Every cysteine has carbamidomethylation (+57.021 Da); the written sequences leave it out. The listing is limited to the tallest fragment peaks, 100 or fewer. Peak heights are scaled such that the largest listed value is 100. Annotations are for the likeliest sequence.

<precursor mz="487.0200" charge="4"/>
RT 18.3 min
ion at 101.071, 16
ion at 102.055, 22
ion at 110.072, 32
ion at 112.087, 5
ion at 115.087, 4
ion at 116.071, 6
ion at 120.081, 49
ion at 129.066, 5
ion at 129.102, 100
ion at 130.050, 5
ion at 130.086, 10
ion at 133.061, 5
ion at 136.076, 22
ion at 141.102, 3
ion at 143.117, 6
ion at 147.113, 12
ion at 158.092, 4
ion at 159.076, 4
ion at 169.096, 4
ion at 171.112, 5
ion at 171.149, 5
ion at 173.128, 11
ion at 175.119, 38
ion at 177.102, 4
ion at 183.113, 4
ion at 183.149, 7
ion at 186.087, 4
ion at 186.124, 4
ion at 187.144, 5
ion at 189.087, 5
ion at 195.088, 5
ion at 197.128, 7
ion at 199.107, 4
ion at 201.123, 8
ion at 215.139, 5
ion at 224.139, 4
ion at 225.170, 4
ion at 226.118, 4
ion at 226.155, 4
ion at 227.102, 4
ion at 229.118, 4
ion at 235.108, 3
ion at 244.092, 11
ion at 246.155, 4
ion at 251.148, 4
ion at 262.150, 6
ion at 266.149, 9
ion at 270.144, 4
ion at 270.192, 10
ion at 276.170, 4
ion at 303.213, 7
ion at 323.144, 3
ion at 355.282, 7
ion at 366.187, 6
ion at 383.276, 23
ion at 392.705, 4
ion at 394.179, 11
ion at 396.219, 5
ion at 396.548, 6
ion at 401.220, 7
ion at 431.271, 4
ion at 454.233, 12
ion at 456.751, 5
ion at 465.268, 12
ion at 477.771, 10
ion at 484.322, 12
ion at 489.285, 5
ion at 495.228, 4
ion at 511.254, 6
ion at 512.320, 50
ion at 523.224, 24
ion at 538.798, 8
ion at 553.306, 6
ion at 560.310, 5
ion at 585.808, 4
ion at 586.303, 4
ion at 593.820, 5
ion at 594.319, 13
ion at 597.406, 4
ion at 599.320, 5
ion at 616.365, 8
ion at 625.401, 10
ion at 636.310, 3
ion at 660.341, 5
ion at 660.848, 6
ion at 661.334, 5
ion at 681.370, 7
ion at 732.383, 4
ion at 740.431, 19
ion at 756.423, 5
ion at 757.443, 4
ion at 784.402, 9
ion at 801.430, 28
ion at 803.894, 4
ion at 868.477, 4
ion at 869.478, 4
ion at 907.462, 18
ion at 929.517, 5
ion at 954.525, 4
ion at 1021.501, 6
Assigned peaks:
| m/z | ion |
|---|---|
| 101.07 | imm. Q |
| 102.06 | imm. E |
| 112.09 | imm. R-NH3 |
| 120.08 | imm. F |
| 158.09 | y1-NH3 |
| 175.12 | y1 |
| 270.19 | b2 |
| 303.21 | y2 |
| 355.28 | a3 |
| 383.28 | b3 |
| 392.71 | y7-NH3^2 |
| 401.22 | y7^2 |
| 431.27 | y3 |
| 456.75 | y8-NH3^2 |
| 465.27 | y8^2 |
| 484.32 | a4 |
| 512.32 | b4 |
| 538.80 | y9^2 |
| 597.41 | a5 |
| 599.32 | y5-NH3 |
| 625.40 | b5 |
| 740.43 | b6 |
| 784.40 | y7-NH3 |
| 801.43 | y7 |
| 869.48 | b7 |
| 929.52 | y8 |
Call: RILELDQ(+0.98)FKGQQGQKR
How sure: 0.70
Runners-up: RILELDQFKGQQGQKR at M+1 (confidence 0.25)
Protein match: X-ray repair cross-complementing protein 6 (XRCC6, P12956)
Location: 115-130
Protein's organism: Homo sapiens
Apparently also in the isolation window: HGAGAEISTVNPEQYSKR/4 at m/z 486.74, with b2 195.09, b4 323.14, b5 394.18, b6 523.22, y4 553.31, b7 636.31, y5 681.37, y7 907.46, y8 1021.50

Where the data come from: Species of origin: Homo sapiens. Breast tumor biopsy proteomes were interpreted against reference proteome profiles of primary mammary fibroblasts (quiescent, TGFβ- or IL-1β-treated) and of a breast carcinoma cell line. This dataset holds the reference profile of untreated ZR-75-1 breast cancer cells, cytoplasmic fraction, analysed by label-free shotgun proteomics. Sample conditions: strain: ZR-75-1; material: cultured breast cancer cells; health: breast carcinoma cell line; method: label-free LC-MS/MS, Q Exactive. The sample was digested using trypsin. Precursor fragmentation: HCD.